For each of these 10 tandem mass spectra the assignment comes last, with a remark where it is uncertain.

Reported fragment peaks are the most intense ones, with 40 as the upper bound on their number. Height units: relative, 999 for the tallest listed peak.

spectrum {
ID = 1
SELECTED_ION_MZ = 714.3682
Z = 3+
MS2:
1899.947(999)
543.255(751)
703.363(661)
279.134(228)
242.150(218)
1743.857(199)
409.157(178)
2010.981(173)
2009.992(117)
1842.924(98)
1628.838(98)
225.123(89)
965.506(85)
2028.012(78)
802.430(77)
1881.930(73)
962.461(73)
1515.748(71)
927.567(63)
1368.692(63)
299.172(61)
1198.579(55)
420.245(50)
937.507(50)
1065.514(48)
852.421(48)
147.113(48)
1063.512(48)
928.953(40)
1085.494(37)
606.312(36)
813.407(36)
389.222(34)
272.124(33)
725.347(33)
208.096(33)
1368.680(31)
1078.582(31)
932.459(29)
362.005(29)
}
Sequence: no peptide assigned

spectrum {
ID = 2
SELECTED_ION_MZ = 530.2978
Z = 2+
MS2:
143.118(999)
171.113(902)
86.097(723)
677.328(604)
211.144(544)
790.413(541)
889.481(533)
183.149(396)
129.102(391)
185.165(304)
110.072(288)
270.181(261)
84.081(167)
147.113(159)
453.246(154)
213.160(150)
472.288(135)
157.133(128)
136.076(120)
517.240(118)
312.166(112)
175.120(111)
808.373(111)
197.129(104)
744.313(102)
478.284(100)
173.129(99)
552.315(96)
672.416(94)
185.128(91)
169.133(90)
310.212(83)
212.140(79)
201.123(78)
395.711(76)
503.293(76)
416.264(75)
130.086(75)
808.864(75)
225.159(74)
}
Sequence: AVVLC(+71.04)QVEK
Confidence: 0.65
Alternative assignments: anything else (0.35)
Annotated peaks: y1 (147.11), y5 (677.33), y6 (790.41), y6^2 (395.71), y7 (889.48), b2 (171.11), b3 (270.18), y1-H2O (129.10), y1-NH3 (130.09), a2 (143.12), internal-VL-CO (185.17), internal-VL (213.16), imm K-NH3 (84.08), imm L/I (86.10)

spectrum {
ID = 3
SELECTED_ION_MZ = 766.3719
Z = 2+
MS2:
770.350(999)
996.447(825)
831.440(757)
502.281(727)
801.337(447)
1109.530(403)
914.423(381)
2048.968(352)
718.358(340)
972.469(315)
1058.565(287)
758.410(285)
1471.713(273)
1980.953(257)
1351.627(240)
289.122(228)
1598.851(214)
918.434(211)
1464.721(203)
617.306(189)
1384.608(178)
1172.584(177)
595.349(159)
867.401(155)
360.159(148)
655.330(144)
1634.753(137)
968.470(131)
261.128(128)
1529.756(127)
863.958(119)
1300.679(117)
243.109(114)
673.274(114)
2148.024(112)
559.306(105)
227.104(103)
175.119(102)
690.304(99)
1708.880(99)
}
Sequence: (+27.99)-M(+15.99)IASLGVDEYYVK
Confidence: 0.35
Alternative assignments: anything else (0.65)
Annotated peaks: y8 (972.47), y10 (1172.58), b2 (289.12), b3 (360.16), a2 (261.13)

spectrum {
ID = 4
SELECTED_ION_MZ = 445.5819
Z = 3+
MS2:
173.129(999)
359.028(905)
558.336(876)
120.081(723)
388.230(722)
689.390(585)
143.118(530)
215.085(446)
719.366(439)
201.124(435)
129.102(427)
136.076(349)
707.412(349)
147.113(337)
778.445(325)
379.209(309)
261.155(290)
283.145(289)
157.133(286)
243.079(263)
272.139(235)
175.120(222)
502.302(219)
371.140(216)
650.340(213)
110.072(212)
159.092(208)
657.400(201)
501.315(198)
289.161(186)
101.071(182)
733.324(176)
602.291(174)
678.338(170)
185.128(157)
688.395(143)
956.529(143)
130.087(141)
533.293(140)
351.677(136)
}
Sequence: LQHPW(+15.99)VGIVNR
Confidence: 0.70
Alternative assignments: anything else (0.30)
Annotated peaks: y1 (175.12), y2 (289.16), y3 (388.23), y4 (501.32), y5 (558.34), y6 (657.40), y8 (956.53), b3 (379.21), b5 (678.34), y2-NH3 (272.14), a5 (650.34), imm Q (101.07), imm H (110.07), imm W (159.09)

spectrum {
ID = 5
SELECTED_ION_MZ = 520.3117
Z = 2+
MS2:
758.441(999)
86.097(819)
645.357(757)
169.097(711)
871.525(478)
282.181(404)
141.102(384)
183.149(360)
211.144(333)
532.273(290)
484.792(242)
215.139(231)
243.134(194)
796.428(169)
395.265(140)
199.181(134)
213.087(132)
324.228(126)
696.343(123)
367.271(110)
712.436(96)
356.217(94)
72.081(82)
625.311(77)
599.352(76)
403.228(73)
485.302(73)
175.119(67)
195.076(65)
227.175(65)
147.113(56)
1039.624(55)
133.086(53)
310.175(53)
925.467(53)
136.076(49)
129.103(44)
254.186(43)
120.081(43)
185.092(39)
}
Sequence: APIIIELS(+27.99)R
Confidence: 0.90
Monoisotopic mass: 1038.6073 Da
Error: +1.4 ppm
Intensity explained: 84%
Stretches of unproven order: L7-S8
Annotated peaks: y1 (175.12), y3 (403.23), y4 (532.27), y5 (645.36), y6 (758.44), y7 (871.53), y8^2 (484.79), b2 (169.10), b3 (282.18), b4 (395.27), a2 (141.10), a3 (254.19), a4 (367.27), internal-PI-CO (183.15), internal-II-CO (199.18), internal-PI (211.14), internal-IE-CO (215.14), internal-II (227.18), internal-IE (243.13), internal-PII (324.23), internal-IIE (356.22), imm L/I (86.10)

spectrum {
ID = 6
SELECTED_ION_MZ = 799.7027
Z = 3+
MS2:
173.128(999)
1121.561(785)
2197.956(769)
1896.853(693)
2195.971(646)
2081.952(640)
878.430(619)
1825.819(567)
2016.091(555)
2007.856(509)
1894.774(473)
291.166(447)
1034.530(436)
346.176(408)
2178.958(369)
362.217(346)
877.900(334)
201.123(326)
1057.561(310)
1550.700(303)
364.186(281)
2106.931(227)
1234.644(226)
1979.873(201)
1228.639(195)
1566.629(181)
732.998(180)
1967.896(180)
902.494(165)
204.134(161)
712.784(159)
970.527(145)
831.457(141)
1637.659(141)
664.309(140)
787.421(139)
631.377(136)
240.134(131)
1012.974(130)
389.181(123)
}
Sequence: SIDGGAAAGFPESPEAAAEAGLVSGK and a potassium ion in place of a proton (+37.956 Da), position not fixed by the fragments
Confidence: 0.90
Annotated peaks: y2 (204.13), y3 (291.17), y7 (631.38), y9 (831.46), y10 (902.49), y16 (1550.70), y18^2 (877.90), y19 (1825.82), y20 (1896.85), y21 (1967.90), y22^2 (1012.97), y23 (2081.95), y24^3 (733.00), b2 (201.12), b17 (1566.63), b18 (1637.66), b21 (1894.77), b22 (2007.86), b23 (2106.93), y24-H2O (2178.96), a2 (173.13), a22 (1979.87)

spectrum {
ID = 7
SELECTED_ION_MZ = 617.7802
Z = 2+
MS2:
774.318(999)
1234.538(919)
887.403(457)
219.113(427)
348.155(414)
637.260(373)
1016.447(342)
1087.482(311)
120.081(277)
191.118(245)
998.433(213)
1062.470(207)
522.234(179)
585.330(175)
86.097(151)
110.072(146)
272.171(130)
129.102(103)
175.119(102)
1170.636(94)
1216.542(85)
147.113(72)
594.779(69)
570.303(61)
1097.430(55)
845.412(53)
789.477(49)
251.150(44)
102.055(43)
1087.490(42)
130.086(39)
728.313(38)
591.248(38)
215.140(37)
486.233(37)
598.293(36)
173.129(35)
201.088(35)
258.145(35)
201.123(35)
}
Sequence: FAELHDTS(+27.99)MR
Confidence: 0.55
Alternative assignments: FAELHDT(+27.99)SMR (0.35); anything else (0.10)
Localization is not certain.
Annotated peaks, taking the likeliest candidate: y1 (175.12), y4 (522.23), y5 (637.26), y6 (774.32), y7 (887.40), y8 (1016.45), y9 (1087.48), b2 (219.11), b3 (348.16), b5 (598.29), y8-H2O (998.43), a2 (191.12), a5 (570.30), internal-AE (201.09), internal-LH (251.15), imm L/I (86.10), imm E (102.06), imm H (110.07), imm F (120.08)

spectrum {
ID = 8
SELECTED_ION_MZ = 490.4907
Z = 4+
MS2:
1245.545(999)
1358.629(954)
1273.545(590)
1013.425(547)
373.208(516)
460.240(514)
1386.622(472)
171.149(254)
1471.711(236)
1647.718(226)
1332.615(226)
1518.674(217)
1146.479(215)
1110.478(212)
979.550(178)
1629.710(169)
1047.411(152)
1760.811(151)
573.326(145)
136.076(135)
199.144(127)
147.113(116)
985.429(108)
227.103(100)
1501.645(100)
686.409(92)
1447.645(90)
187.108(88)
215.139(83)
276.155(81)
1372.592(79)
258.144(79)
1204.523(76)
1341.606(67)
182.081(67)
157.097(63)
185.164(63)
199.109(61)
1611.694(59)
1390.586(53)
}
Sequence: VVLEADGYQPYLISPEK + a calcium ion in place of two protons (+37.947 Da) (site open)
Confidence: 0.90
Annotated peaks: y1 (147.11), y2 (276.16), y3 (373.21), y3^2 (187.11), y4 (460.24), y5 (573.33), y6 (686.41), y12 (1447.65), y13 (1518.67), y14 (1647.72), y15 (1760.81), b2 (199.14), b9 (1013.43), b10 (1110.48), b11 (1273.55), b12 (1386.62), y2-H2O (258.14), y13-NH3 (1501.65), y14-H2O (1629.71), a2 (171.15), a9 (985.43), a11 (1245.55), a12 (1358.63), internal-PE-CO (199.11), internal-PE (227.10), imm Y (136.08)

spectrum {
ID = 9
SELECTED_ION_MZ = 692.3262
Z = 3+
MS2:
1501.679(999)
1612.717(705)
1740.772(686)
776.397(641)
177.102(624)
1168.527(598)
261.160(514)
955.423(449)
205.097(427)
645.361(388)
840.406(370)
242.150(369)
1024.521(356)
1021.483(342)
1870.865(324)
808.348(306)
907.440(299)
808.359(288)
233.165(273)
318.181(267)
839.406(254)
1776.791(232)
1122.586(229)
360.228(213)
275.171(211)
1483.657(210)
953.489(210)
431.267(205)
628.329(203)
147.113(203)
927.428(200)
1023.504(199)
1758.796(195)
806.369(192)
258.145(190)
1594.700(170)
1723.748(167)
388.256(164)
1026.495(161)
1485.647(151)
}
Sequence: GFLQQPDFVNMMQEIQK plus a sodium ion in place of a proton (+21.982 Da), site not determined
Confidence: 0.90
Annotated peaks: y1 (147.11), y2 (275.17), y3 (388.26), y5 (645.36), y6 (776.40), y7 (907.44), y8 (1021.48), y12 (1501.68), y15 (1870.87), b2 (205.10), b3 (318.18), b7 (808.36), b8 (955.42), y2-NH3 (258.15), y5-NH3 (628.33), y12-H2O (1483.66), y13-NH3 (1612.72), y13-H2O^2 (806.37), y14-NH3 (1740.77), y15-NH3^2 (927.43), a2 (177.10), internal-FL-CO (233.17), internal-LQ (242.15), internal-FL (261.16)

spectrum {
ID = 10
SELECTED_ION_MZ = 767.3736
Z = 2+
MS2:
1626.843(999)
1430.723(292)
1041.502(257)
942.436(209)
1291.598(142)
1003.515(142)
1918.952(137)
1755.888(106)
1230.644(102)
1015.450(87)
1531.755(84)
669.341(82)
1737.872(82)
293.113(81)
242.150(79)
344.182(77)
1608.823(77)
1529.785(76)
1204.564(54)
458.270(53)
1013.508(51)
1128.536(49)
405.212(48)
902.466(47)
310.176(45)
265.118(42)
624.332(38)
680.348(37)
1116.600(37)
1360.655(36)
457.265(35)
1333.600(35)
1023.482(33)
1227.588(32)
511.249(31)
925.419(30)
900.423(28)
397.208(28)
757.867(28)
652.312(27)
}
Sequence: LQYIDM(+15.99)STNYIR at M+1
Confidence: 0.85
Alternative assignments: anything else (0.15)
Monoisotopic mass: 1531.7341 Da
Intensity explained: 12%
Stretches of unproven order: L1-Q2, M6-R12
Annotated peaks: y7 (900.42), y8 (1015.45), y9 (1128.54), y10 (1291.60), b2 (242.15), b3 (405.21), prec-H2O^2 (757.87)

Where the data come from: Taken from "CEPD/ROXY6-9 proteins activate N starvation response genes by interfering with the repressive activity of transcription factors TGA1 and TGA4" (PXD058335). Biological source: Arabidopsis thaliana. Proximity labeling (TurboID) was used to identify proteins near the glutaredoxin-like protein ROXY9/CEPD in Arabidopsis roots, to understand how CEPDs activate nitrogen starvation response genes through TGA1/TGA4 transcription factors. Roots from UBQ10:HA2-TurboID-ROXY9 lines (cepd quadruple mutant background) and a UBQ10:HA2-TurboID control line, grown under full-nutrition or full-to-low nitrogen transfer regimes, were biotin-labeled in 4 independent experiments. Protease: trypsin. What were the spectra measured on? Q Exactive HF. Fragment peaks have been charge-reduced to 1+ wherever their charge could be determined.